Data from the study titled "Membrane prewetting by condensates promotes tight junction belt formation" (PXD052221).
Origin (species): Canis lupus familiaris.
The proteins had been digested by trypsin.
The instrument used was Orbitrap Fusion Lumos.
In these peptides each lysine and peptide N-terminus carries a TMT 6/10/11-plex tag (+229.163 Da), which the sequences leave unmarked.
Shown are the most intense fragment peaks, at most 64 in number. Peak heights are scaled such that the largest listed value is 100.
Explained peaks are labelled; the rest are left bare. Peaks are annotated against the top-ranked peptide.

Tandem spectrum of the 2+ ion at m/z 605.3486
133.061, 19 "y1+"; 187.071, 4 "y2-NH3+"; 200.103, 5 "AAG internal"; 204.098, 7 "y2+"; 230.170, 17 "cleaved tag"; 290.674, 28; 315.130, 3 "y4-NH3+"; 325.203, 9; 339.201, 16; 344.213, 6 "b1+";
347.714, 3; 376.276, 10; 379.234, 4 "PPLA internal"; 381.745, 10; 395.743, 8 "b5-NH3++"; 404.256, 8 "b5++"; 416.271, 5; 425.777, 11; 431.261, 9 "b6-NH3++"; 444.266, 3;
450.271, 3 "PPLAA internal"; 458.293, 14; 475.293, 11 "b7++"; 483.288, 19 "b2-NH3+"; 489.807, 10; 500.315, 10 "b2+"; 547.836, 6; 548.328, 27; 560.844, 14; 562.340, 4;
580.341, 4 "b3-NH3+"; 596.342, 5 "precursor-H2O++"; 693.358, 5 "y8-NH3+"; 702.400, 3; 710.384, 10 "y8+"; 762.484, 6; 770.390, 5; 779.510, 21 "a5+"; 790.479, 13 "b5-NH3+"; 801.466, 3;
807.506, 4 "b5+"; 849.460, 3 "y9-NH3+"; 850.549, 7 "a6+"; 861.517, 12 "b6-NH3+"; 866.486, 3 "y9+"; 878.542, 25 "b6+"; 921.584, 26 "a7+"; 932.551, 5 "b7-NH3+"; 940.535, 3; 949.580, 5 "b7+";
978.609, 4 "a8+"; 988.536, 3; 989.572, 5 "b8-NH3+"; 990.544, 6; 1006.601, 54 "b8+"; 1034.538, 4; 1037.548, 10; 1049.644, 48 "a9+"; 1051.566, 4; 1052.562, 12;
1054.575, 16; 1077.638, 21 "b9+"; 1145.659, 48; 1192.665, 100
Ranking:
1) NRPPLAAGAN, probability 99%
Modified residues: only the fixed ones; Chemical formula: C49[13C]4H89N16[15N]O15; Theoretical neutral mass: 1208.6829 Da; Protein: Thymopoietin (TMPO, A0A8C0RZW8); Taxon: Canis lupus; Precursor neutral mass: 1208.683 Da; Order taken from the database: P3-L5